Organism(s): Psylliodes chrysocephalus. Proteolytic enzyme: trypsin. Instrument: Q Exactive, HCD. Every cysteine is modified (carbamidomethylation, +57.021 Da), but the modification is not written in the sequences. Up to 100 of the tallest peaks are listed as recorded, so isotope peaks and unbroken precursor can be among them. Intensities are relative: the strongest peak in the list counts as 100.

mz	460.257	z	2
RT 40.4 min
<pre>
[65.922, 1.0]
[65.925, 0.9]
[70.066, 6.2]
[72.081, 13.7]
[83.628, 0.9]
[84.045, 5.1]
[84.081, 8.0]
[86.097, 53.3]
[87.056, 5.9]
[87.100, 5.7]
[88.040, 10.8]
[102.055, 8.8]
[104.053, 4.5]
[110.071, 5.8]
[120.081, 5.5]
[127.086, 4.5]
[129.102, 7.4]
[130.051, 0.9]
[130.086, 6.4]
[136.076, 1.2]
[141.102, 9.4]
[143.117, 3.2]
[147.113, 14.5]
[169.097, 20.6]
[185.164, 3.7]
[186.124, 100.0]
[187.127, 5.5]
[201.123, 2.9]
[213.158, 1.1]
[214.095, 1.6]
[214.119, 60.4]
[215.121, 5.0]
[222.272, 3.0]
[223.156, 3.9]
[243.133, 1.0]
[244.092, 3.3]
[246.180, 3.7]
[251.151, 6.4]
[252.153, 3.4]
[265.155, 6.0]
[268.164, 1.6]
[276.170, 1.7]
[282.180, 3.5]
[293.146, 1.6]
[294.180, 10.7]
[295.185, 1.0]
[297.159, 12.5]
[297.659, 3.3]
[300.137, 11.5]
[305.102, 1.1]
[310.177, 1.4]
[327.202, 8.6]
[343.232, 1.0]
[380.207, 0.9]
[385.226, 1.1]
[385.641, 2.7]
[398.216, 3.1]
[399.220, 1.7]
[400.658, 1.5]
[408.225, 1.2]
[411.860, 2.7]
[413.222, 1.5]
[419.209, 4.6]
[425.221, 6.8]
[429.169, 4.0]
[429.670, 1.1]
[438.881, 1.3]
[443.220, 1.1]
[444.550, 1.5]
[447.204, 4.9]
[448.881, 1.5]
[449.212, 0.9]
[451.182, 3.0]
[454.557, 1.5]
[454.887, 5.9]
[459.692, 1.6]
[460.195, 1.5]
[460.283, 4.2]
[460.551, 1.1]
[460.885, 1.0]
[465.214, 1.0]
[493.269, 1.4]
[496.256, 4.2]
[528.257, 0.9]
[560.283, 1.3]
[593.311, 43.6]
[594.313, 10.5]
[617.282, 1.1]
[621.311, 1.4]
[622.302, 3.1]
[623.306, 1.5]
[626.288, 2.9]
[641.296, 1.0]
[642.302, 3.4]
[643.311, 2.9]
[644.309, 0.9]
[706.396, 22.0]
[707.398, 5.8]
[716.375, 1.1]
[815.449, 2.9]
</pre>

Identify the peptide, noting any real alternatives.
NVIPAMFK 0.99

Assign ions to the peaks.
[(186.124, "a2"), (214.119, "b2"), (86.097, "L/I immonium"), (593.311, "y5"), (706.396, "y6"), (169.097, "internal PA"), (147.113, "y1"), (72.081, "V immonium"), (297.159, "y5++"), (300.137, "internal PAM"), (294.180, "y2"), (594.313, "y5 13C"), (141.102, "internal PA-CO"), (327.202, "b3"), (84.081, "K-NH3 immonium"), (129.102, "y1-H2O"), (425.221, "y3"), (130.086, "y1-NH3"), (70.066, "P immonium"), (87.056, "a1"), (707.398, "y6 13C"), (87.100, "L/I immonium 13C"), (187.127, "a2 13C"), (120.081, "F immonium"), (215.121, "b2 13C"), (447.204, "internal PAMF"), (104.053, "M immonium"), (496.256, "y4"), (185.164, "internal VI-CO"), (282.180, "internal IPA"), (297.659, "y5++ 13C"), (276.170, "y2-H2O"), (413.222, "internal IPAM"), (310.177, "b3-NH3"), (213.158, "internal VI"), (295.185, "y2 13C")]